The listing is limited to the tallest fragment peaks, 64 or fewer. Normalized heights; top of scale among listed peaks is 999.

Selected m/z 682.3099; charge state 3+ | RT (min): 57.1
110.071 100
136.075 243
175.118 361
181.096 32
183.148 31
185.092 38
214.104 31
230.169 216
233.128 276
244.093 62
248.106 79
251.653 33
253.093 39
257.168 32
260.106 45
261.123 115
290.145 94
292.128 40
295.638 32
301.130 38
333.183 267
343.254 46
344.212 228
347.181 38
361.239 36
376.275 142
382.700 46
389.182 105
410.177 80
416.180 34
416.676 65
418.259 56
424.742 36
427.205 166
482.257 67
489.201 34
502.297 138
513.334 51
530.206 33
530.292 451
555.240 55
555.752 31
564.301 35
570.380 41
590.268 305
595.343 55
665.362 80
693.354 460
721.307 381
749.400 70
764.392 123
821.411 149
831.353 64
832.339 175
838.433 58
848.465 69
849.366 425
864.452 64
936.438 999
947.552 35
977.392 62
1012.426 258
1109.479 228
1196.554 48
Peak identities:
175.118 → y1 +R
290.145 → y2 +D
427.205 → y3 +H
214.104 → y3 2+
590.268 → y4 +Y
295.638 → y4 2+
721.307 → y5 +M
849.366 → y6 +Q
1012.426 → y7 +Y
1109.479 → y8 +P
555.240 → y8 2+
344.212 → b1 +[+229.1629]-N
530.292 → b2 +W
693.354 → b3 +Y
764.392 → b4 +A
821.411 → b5 +G
936.438 → b6 +D
1196.554 → b8 +PY
410.177 → y3-NH3
831.353 → y6-H2O
832.339 → y6-NH3
416.180 → y6-H2O 2+
416.676 → y6-NH3 2+
502.297 → a2
665.362 → a3
233.128 → internal PY-CO
244.093 → internal AGD
253.093 → internal HD
260.106 → internal QM
261.123 → internal PY
292.128 → internal YQ
301.130 → internal YH
389.182 → internal PYQ
110.071 → imm H
136.075 → imm Y
230.169 → whole tag
What it could be: {"[+229.1629]-NWYAGDPYQMYHDR": "99%"}
Mods: a TMT 6/10/11-plex tag on the N-terminus
Formula: C90[13C]4H126N23[15N]O26S
Theoretical neutral mass: 2043.9100 Da
Precursor error: -1.1 ppm
Explained intensity: 81%
Cleavages seen: 13 of 13
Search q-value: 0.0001
Protein: Large ribosomal subunit protein bL35m (Mrpl35, Q9CQL6)
Location: 170-183
Taxon: Mus musculus

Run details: The study's record names Homo sapiens and Mus musculus. Sample details: method: TMT isobaric labelling, high pH reversed-phase fractionation, nanoLC-MS/MS DDA; fraction: fraction 11. Enzymatic digestion was performed using trypsin. MS2 fragmentation method: HCD.